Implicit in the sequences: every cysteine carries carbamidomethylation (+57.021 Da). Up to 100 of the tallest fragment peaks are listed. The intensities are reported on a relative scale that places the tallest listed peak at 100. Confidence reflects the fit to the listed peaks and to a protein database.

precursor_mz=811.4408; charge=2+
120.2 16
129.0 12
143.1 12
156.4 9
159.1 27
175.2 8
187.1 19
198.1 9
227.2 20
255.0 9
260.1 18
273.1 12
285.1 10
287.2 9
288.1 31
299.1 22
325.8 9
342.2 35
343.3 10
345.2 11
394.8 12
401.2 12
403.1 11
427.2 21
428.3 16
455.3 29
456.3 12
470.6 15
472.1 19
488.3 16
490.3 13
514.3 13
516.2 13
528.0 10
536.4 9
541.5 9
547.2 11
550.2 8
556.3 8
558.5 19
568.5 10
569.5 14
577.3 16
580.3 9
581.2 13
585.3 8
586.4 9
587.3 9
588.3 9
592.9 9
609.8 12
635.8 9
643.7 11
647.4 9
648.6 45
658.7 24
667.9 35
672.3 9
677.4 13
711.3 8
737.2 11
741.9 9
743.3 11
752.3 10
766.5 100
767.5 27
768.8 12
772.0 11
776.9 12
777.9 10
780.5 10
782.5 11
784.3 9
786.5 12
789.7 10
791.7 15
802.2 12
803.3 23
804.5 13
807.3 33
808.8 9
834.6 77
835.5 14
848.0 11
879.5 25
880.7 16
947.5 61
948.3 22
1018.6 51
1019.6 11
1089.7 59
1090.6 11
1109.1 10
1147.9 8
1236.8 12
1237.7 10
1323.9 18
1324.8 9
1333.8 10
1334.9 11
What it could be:
* LGQSFAALWASTLTR	confident
Modifications: none
Error: +2.9 ppm
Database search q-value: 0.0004
Observed mass: 1620.867 Da
Order not shown by the fragments: L1-Q3, T12-T14
Matched peaks:
  175.2 y1
  490.3 y4
  577.3 y5
  648.6 y6
  834.6 y7
  947.5 y8
  1018.6 y9
  1089.7 y10
  1236.8 y11
  1323.9 y12
  299.1 b3
  516.2 b5-NH3
  586.4 b6-H2O
  143.1 a2
  120.2 F immonium
  159.1 W immonium
  835.5 y7 iso1
  948.3 y8 iso1
  1019.6 y9 iso1
  1090.6 y10 iso1
  1237.7 y11 iso1
  1324.8 y12 iso1

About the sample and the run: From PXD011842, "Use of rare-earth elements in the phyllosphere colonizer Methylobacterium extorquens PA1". The sample was taken from Methylorubrum extorquens PA1. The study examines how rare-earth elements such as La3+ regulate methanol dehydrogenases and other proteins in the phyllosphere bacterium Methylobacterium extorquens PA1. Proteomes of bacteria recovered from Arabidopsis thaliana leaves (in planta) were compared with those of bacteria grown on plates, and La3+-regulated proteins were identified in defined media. Enzyme used for proteolysis: trypsin. Fragmentation was carried out by HCD, with Orbitrap Fusion as the instrument. Low-resolution MS/MS; allow 0.5 m/z on fragment masses.